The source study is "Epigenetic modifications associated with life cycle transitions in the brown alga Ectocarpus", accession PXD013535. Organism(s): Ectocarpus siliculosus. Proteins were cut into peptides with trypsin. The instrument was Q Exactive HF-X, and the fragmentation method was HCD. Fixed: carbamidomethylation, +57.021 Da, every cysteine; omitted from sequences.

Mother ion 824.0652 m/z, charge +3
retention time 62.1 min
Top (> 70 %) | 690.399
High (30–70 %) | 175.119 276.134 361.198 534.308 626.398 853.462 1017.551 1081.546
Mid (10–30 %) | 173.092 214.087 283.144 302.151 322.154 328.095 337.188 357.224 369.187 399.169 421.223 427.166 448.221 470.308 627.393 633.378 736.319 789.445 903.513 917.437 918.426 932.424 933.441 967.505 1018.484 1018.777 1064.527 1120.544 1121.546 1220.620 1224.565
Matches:
  ATFQSNSGPGNGGTINNYGVLVM(+15.99)R, 99%
PTMs: oxidation on M23 | Chemical formula: C104H164N32O36S | Calculated monoisotopic mass: 2469.1707 Da | Mass error: +1.3 ppm | Explained intensity: 62% | Cleavages seen: 11 of 23 | Protein's organism: Ectocarpus siliculosus | Observed mass: 2469.174 Da
Peak labels:
* 173.092 = b2
* 175.119 = y1
* 276.134 = internal-FQ
* 302.151 = b3-H2O
* 322.154 = y2
* 337.188 = y6-NH3++
* 357.224 = y3-CH4SO
* 421.223 = y3
* 448.221 = b4
* 470.308 = y4-CH4SO
* 534.308 = y4
* 626.398 = y6-CH4SO
* 633.378 = y5
* 690.399 = y6
* 853.462 = y7
* 967.505 = y8
* 1017.551 = y9-CH4SO
* 1064.527 = y9-NH3
* 1081.546 = y9